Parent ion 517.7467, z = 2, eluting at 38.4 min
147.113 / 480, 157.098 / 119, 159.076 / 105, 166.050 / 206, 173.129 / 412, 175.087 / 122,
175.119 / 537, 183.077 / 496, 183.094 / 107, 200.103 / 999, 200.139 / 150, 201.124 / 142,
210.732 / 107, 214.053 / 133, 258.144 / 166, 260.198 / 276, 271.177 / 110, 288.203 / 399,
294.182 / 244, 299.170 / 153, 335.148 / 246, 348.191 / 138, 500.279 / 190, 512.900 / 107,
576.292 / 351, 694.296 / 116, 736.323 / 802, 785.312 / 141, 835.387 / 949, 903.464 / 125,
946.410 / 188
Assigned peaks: y1 +R at 175.119 | y2 +C[Carbamidomethyl] at 335.148 | y4 +QL at 576.292 | y5 +C[Carbamidomethyl] at 736.323 | y6 +V at 835.387 | b2 +AQ at 200.103 | b3 +V at 299.170 | b2-NH3 at 183.077 | a3 at 271.177
Ranked matches:
1) AQVC[Carbamidomethyl]QLC[Carbamidomethyl]R	0.98
PTMs: carbamidomethylation on C4 and carbamidomethylation on C7
Calculated mass: 1033.4797 Da
Matched intensity: 53%

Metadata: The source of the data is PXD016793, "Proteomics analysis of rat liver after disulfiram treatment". The analysed material came from Rattus norvegicus. Conditions of this sample: strain: Sprague-Dawley; material: liver; treatment: disulfiram; dose: 100 mg/kg body weight; medium: standard diet; time: 12 weeks. Cleaved with trypsin. Instrument used: Q Exactive. Fragmentation used: HCD.